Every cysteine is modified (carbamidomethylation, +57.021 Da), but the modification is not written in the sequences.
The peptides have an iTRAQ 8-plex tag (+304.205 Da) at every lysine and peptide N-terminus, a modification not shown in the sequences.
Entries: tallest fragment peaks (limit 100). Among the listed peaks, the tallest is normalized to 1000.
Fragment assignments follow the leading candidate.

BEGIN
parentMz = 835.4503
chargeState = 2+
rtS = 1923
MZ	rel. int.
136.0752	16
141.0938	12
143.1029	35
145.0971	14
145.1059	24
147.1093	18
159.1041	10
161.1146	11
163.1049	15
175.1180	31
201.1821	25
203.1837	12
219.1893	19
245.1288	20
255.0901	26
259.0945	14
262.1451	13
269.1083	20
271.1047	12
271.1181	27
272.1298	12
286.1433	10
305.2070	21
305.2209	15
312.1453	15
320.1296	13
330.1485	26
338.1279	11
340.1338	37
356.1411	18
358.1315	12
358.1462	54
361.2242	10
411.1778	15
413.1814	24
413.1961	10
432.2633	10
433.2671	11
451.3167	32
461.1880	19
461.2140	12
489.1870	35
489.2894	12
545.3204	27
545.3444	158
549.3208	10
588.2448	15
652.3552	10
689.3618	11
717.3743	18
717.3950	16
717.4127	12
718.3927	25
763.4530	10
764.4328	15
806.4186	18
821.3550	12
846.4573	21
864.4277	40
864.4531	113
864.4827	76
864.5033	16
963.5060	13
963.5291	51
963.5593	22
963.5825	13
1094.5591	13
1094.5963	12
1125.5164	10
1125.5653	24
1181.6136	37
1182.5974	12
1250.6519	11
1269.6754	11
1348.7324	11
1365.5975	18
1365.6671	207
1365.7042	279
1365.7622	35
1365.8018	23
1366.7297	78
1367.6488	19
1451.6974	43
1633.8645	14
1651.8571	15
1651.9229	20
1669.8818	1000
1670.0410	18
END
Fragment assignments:
175.12	y1
245.13	y2-NH3
361.22	y3
432.26	y4
489.29	b2
545.34	y5
689.36	b4-H2O
717.40	y7
846.46	y8-H2O
864.45	y8
963.53	y9
1094.56	y10
1125.57	b8
1181.61	y11
1250.65	y12-H2O
Peptide: PSSMVFGDLAVSR (0.99)
Modifications: only the fixed ones
Share of listed intensity explained: 16%
Cleavages seen: 9 of 12
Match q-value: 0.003
Measured neutral mass: 1668.886 Da

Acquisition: Derived from Arachis hypogaea. Recorded for this sample: run type: fraction series; material: shell; extract: high-pH reversed-phase peptide fraction; itraq channels: mixed treatment conditions. The digest was prepared with trypsin. Note that the instrument was TripleTOF 5600.